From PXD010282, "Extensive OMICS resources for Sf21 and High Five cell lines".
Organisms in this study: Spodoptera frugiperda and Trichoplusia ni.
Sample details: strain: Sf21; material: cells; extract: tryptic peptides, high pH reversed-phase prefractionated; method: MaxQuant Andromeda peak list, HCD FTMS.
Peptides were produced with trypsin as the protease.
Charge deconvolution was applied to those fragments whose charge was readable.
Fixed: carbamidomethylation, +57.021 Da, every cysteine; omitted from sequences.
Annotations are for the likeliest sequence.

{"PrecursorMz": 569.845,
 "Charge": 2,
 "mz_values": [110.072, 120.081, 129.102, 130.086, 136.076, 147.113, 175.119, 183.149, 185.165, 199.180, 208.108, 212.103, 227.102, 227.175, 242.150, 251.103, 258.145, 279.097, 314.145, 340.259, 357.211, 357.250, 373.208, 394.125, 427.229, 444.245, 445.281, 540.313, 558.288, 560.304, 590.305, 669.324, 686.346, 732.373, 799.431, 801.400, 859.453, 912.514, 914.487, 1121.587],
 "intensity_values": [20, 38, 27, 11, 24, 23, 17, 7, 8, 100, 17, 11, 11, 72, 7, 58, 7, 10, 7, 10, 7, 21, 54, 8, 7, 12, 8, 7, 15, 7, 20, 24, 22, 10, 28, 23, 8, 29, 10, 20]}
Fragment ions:
ion	m/z
y1 +K	147.11
y3 +PE	373.21
y4 +A	444.25
y5 +N	558.29
y6 +Q	686.35
y7 +I	799.43
y8 +L	912.51
b2 +IL	227.18
b3 +L	340.26
y1-H2O	129.10
y1-NH3	130.09
y2-H2O	258.15
y6-NH3	669.32
a2	199.18
internal PE	227.10
internal IQ	242.15
internal QNA	314.15
internal IQNA	427.23
Assignment: ILLIQNAPEK (99%)
Modified residues: none | Elemental formula: C52H91N13O15 | Calculated mass: 1137.6758 Da | Explained intensity: 57% | Backbone bonds with an ion: 7 of 9 | Precursor neutral mass: 1137.675 Da